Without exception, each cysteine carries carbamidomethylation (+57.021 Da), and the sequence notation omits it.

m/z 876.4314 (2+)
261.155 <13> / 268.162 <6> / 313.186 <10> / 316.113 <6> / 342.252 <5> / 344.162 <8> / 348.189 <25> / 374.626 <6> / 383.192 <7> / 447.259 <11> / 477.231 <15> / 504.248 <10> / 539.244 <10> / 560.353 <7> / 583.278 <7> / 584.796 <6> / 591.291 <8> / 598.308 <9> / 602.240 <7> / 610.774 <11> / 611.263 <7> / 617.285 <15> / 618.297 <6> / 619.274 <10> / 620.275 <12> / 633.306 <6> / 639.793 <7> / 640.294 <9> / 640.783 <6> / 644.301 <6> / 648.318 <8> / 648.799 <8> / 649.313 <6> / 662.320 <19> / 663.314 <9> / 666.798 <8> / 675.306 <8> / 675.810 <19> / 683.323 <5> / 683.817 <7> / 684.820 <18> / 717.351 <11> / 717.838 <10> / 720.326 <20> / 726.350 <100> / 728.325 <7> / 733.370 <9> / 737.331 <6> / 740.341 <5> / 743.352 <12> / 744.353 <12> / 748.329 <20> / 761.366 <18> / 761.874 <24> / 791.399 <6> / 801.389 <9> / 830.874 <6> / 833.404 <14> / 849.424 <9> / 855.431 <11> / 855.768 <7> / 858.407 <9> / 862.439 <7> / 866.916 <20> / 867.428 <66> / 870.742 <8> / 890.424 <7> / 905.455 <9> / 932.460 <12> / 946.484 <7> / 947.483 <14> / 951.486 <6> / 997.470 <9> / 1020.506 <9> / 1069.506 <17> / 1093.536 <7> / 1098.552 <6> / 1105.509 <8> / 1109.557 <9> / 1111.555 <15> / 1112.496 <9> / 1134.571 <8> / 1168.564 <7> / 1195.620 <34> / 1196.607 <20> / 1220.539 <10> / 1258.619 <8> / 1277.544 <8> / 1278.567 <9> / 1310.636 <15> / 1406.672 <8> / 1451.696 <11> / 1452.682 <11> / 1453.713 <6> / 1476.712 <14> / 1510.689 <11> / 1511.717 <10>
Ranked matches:
1. QLAEDPFNNYLSVNK - 99%
Mods: none; Share of listed intensity explained: 17%; Backbone bonds with an ion: 8 of 14; Precursor neutral mass: 1750.848 Da
Matched peaks: 261.155 -> y2, 313.186 -> b3, 447.259 -> y4, 539.244 -> b5-18, 598.308 -> y10(2+), 801.389 -> b7, 867.428 -> precursor-18(2+), 951.486 -> y8, 1098.552 -> y9, 1195.620 -> y10, 1310.636 -> y11, 1510.689 -> y13

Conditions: Peptides were produced with trypsin as the protease. Spectra were recorded on Orbitrap Exploris 480 using HCD fragmentation.